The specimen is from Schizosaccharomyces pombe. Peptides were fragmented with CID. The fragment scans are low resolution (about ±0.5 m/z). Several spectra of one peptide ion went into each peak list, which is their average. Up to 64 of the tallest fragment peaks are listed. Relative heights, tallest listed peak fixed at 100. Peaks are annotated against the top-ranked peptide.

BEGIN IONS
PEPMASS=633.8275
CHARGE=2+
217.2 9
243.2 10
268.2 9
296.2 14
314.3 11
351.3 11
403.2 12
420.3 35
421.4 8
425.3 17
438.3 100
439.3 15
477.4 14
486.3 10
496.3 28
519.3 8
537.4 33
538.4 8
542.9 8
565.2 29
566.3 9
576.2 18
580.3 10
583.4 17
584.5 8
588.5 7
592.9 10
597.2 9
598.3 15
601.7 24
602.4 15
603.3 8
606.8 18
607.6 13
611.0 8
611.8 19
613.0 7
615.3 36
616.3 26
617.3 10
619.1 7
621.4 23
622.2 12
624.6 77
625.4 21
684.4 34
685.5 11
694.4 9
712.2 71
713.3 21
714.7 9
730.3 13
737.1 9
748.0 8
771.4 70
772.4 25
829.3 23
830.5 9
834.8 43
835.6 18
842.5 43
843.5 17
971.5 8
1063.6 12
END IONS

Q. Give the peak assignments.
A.
- y4, 438.3
- parent-H2O++, 624.6
- y7, 771.4
- y8, 842.5
- y4-H2O, 420.3
- y6, 684.4
- y5, 537.4
- b5, 496.3
- y7 isotope, 772.4
- b4, 425.3
- y8 isotope, 843.5
- b6, 583.4
- y4 isotope, 439.3
- b3, 296.2
- b7, 730.3
- b10, 1063.6
- y6 isotope, 685.5
- y9++, 486.3
- a3, 268.2
- y5-H2O, 519.3
- y4-H2O isotope, 421.4
- y5 isotope, 538.4
- y9, 971.5
- y10++, 542.9
- b6 isotope, 584.5

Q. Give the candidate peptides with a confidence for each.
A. Q(-17.03)AIEASFVPHGK - 99%

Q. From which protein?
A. Zuotin (zuo1, Q9Y7I8), residues 16 to 27.

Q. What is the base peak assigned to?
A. The identity of the m/z 438.3 peak is y4: the last 4 residues (PHGK), charge 1+.

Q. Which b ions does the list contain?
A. b3, b4, b5, b6, b7 and b10.

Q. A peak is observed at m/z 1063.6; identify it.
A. The ion b10 gives the peak at m/z 1063.6; it corresponds to the first 10 residues (QAIEASFVPH), charge 1+.